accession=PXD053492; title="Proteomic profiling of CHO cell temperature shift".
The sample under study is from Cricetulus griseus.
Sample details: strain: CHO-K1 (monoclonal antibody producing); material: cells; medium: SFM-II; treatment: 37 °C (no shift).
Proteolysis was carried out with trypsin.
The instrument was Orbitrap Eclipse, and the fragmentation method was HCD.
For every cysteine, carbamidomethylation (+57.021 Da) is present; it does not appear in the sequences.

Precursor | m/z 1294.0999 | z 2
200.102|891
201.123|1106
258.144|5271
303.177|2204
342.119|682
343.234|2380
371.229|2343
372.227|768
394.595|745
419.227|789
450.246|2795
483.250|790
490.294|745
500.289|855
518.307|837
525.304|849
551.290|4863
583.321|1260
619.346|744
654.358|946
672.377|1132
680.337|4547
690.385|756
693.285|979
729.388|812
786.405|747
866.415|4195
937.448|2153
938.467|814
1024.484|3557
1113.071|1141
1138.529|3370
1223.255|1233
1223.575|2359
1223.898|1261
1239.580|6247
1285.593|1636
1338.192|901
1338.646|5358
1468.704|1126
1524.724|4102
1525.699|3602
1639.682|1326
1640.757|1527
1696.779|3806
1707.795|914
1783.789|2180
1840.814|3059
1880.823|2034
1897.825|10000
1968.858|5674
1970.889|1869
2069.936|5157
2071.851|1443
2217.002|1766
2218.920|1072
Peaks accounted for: 303.177 is y2+ +QR; 450.246 is y3+ +F; 551.290 is y4+ +T; 680.337 is y5+ +E; 866.415 is y6+ +W; 937.448 is y7+ +A; 1024.484 is y8+ +S; 1138.529 is y9+ +N; 1239.580 is y10+ +T; 1338.646 is y11+ +V; 1524.724 is y13+ +GE; 1696.779 is y15+ +GD; 1783.789 is y16+ +S; 1840.814 is y17+ +G; 1897.825 is y18+ +G; 1968.858 is y19+ +A; 2069.936 is y20+ +T; 2217.002 is y21+ +F; 201.123 is b2+ +SL; 258.144 is b3+ +G; 371.229 is b4+ +I; 518.307 is b5+ +F; 619.346 is b6+ +T; 690.385 is b7+ +A; 1880.823 is y18-NH3+; 500.289 is b5-H2O+; 672.377 is b7-H2O+; 729.388 is b8-H2O+; 786.405 is b9-H2O+; 343.234 is a4+; 1285.593 is precursor-NH3++; 419.227 is int. GIFT
Peptide matches:
  SLGIFTAGGSGDGEVTNSAWETFQR: 99%
Modifications: none; Elemental formula: C112H167N31O40; Mass error: -5.2 ppm; Share of listed intensity explained: 77%; Order taken from the database: S1-L2, G11-D12, G13-E14, Q24-R25